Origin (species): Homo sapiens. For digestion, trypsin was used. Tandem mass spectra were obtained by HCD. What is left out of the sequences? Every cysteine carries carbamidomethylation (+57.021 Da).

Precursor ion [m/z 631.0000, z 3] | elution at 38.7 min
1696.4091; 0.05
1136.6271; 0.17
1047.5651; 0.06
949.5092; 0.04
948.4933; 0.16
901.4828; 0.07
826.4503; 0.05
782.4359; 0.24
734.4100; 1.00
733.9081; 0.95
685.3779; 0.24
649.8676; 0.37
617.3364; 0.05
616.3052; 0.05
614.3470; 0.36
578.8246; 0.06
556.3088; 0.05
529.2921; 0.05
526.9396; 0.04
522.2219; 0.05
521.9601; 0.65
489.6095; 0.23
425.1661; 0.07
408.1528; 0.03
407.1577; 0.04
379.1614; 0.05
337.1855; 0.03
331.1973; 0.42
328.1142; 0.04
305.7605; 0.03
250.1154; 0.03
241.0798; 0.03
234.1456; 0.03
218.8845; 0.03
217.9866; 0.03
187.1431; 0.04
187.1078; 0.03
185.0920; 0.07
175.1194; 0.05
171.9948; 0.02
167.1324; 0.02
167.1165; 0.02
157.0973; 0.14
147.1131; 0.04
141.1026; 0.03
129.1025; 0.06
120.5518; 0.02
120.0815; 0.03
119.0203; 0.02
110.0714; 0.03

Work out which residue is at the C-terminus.
K = lysine.

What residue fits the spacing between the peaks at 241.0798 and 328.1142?
Observed difference: 87.0344. Matching residue: serine (S). Residue mass: 87.0320.

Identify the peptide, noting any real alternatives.
[Gln->pyro-Glu]-QESPPAAAVRPFTPQPSK (prob. 0.90)

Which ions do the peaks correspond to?
120.0815	Imm-F
129.1025	y1-H2O
147.1131	y1
157.0973	y3-H2O++
185.0920	SP internal
234.1456	y2
241.0798	b2
328.1142	b3
331.1973	y3
337.1855	PPAA internal
407.1577	b4-H2O
425.1661	b4
521.9601	y15+++
522.2219	b5
529.2921	y9++
556.3088	y5
578.8246	y10++
614.3470	y11++
649.8676	y12++
685.3779	y13++
733.9081	y14++
734.4100	y14++ isotope
782.4359	y15++
901.4828	y8